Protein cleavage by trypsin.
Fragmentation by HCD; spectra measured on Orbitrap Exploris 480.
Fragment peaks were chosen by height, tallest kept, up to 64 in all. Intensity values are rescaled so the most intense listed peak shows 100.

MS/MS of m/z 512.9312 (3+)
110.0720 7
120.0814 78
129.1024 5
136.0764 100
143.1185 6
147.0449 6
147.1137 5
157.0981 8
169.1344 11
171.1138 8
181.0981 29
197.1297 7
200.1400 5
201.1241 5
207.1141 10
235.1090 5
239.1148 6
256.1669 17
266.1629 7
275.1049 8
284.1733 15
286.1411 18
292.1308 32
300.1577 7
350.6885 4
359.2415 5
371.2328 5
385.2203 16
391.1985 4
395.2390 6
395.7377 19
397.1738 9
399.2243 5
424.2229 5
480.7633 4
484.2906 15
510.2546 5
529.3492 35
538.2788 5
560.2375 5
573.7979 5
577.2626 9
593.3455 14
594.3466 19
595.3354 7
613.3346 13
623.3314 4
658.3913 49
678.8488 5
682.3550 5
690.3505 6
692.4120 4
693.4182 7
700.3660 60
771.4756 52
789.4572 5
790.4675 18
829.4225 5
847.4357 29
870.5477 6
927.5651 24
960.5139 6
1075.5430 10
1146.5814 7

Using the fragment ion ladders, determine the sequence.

The precursor has m/z 512.9312 and charge 3+, which gives a neutral mass of 1535.772 Da.

Reading the y ions from the C-terminus, with water plus a proton (19.018) as the start:
y1 147.1137: +128.0959 = K
y2 284.1733: +137.0596 = H
y3 385.2203: +101.0470 = T
y4 484.2906: +99.0703 = V
y5 613.3346: +129.0440 = E
y6 700.3660: +87.0314 = S
y7 847.4357: +147.0697 = F
y8 960.5139: +113.0782 = L/I
y9 1075.5430: +115.0291 = D
y10 1146.5814: +71.0384 = A
From the final y ion to the whole peptide (MH+): 390.20 = an open gap

b series, N-terminal end first, starting from the mass of a proton (1.007):
b2 292.1308: +291.1235 = possibly Q + Y (order not shown)
b3 391.1985: +99.0677 = V
b ion 577.2626: +186.0641 = possibly W, or A + D, or E + G (order not shown)
b ion 690.3505: +113.0879 = L/I

The steps fix <291.1235>VADLFSEVTHK, where a mass stands for residues that they leave open. Mass does not tell L from I, so L stands for either.

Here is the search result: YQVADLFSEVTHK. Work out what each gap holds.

The gap of 291.1235 is YQ, calculated 291.122.
Whole peptide: calculated 1535.762 Da, measured 1535.772.

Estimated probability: 99%
Peaks accounted for: 136.0764 (immonium Y), 120.0814 (immonium F), 700.3660 (y6), 292.1308 (b2), 847.4357 (y7), 286.1411 (internal VAD), 385.2203 (y3), 484.2906 (y4), 284.1733 (y2), 613.3346 (y5), 207.1141 (internal FS-CO), 1075.5430 (y9), 577.2626 (b5), 275.1049 (b2-NH3), 171.1138 (internal VA), 266.1629 (y2-H2O), 1146.5814 (y10), 110.0720 (immonium H), 300.1577 (internal ADL), 690.3505 (b6), 960.5139 (y8), 143.1185 (internal VA-CO), 239.1148 (internal TH), 829.4225 (y7-H2O), 129.1024 (y1-H2O), 424.2229 (y7++), 399.2243 (internal VADL), 682.3550 (y6-H2O), 678.8488 (y12-NH3++), 201.1241 (internal VT), 573.7979 (y10++), 147.1137 (y1), 235.1090 (internal FS), 560.2375 (b5-NH3), 538.2788 (y9++), 391.1985 (b3), 480.7633 (y8++), 350.6885 (y6++), 623.3314 (y11++)
Another precursor seems to contribute: VGVLEGILAR (2+), giving 157.0981 (b2), 256.1669 (b3), 359.2415 (y3), 529.3492 (y5), 658.3913 (y6), 771.4756 (y7), 870.5477 (y8), 927.5651 (y9)